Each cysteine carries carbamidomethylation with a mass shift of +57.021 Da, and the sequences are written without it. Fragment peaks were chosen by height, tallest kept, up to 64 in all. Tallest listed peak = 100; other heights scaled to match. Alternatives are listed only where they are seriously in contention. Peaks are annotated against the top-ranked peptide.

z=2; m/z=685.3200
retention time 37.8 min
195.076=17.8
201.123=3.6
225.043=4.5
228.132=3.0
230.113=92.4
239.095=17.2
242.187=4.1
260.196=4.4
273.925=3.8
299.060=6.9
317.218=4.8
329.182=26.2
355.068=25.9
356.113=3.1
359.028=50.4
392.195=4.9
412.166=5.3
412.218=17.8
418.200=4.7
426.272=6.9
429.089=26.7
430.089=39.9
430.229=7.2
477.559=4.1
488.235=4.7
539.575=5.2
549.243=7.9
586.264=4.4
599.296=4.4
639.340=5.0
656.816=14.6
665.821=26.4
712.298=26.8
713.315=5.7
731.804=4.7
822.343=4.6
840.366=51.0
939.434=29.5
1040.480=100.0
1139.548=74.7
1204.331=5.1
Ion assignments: 418.200 is y3+ | 549.243 is y4+ | 840.366 is y6+ | 939.434 is y7+ | 1040.480 is y8+ | 1139.548 is y9+ | 230.113 is b2+ | 329.182 is b3+ | 430.229 is b4+ | 412.218 is b4-H2O+ | 639.340 is b6-H2O+ | 201.123 is VT internal | 228.132 is QV internal
ID: TQVTVQYMQDR with an M+1 precursor (prob. 90%)
Modified residues: none | Molecular formula: C57H93N17O20S | Theoretical neutral mass: 1367.6503 Da | Share of listed intensity explained: 56% | Backbone bonds with an ion: 6 of 10

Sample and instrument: The material is from Homo sapiens. Conditions of this sample: material: exosomes (extracellular vesicles) from AML blasts; clinical group: acute myeloid leukemia; method: LC-MS/MS, Q Exactive. The enzyme used for digestion was trypsin. Fragmented by HCD.